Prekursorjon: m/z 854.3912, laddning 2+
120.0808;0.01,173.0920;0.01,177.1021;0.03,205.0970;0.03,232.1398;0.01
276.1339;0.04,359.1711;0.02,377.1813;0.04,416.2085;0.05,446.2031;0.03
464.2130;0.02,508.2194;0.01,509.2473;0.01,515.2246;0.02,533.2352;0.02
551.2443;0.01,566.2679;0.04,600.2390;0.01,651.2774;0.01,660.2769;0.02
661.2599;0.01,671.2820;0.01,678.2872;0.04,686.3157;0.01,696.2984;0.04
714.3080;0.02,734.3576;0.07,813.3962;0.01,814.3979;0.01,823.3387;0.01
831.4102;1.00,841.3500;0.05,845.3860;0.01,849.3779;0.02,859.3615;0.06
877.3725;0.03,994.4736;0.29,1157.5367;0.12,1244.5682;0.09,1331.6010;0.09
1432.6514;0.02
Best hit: GFATSSYYPPAGGGYGR (0.99)
Formula: C78H106N20O24 | Calculated monoisotopic mass: 1706.7689 Da | Cleavages seen: 11 of 16 | Observed mass: 1706.768 Da | Order not shown by the fragments: G1-F2, P10-A11, G13-Y15, G16-R17
Peak identities: immonium F 120.0808 | AT internal 173.0920 | a2 177.1021 | b2 205.0970 | y2 232.1398 | b3 276.1339 | b4-H2O 359.1711 | b4 377.1813 | y9++ 416.2085 | b5-H2O 446.2031 | b5 464.2130 | y5 509.2473 | b6-H2O 533.2352 | b6 551.2443 | y6 566.2679 | a7 686.3157 | b7-H2O 696.2984 | b7 714.3080 | y8 734.3576 | y9 831.4102 | precursor-H2O++ 845.3860 | a8 849.3779 | b8-H2O 859.3615 | b8 877.3725 | y10 994.4736 | y11 1157.5367 | y12 1244.5682 | y13 1331.6010 | y14 1432.6514

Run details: The spectra were recorded with HCD fragmentation. Source: synthetic peptides.